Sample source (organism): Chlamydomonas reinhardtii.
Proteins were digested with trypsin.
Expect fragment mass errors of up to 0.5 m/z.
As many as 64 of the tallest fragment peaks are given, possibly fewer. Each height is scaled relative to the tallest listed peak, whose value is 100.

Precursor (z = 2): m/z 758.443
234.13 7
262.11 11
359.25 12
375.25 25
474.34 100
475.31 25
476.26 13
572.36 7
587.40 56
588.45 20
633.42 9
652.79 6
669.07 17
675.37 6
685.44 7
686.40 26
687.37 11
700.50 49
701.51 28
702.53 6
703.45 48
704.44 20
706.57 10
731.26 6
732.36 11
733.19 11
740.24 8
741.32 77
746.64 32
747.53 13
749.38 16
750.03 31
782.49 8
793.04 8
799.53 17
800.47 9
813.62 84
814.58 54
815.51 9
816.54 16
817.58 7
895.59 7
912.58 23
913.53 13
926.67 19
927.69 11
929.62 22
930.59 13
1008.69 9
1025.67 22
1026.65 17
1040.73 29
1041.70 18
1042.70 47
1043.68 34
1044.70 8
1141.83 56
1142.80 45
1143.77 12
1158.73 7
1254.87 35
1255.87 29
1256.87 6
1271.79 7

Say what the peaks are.
359.25 -> y3, 474.34 -> y4, 587.40 -> y5, 700.50 -> y6, 813.62 -> y7, 926.67 -> y8, 1040.73 -> y9, 1141.83 -> y10, 1254.87 -> y11, 262.11 -> b2, 375.25 -> b3, 703.45 -> b6, 816.54 -> b7, 929.62 -> b8, 1042.70 -> b9, 572.36 -> b5-H2O, 685.44 -> b6-H2O, 686.40 -> b6-NH3, 799.53 -> b7-NH3, 912.58 -> b8-NH3, 1025.67 -> b9-NH3, 234.13 -> a2, 675.37 -> a6, 749.38 -> prec-H2O 2+, 475.31 -> y4 13C, 588.45 -> y5 13C, 687.37 -> b6-NH3 13C, 704.44 -> b6 13C, 800.47 -> b7-NH3 13C, 814.58 -> y7 13C, 817.58 -> b7 13C, 913.53 -> b8-NH3 13C, 927.69 -> y8 13C, 930.59 -> b8 13C, 1026.65 -> b9-NH3 13C, 1041.70 -> y9 13C, 1043.68 -> b9 13C, 1142.80 -> y10 13C, 1255.87 -> y11 13C

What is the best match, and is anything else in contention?
NFLTNILLIDLAR [0.99]

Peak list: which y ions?
y3, y4, y5, y6, y7, y8, y9, y10 and y11.

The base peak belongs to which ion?
That peak, m/z 474.34, is y4: the last 4 residues (DLAR), charge 1+.

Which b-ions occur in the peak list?
b2, b3, b6, b7, b8 and b9.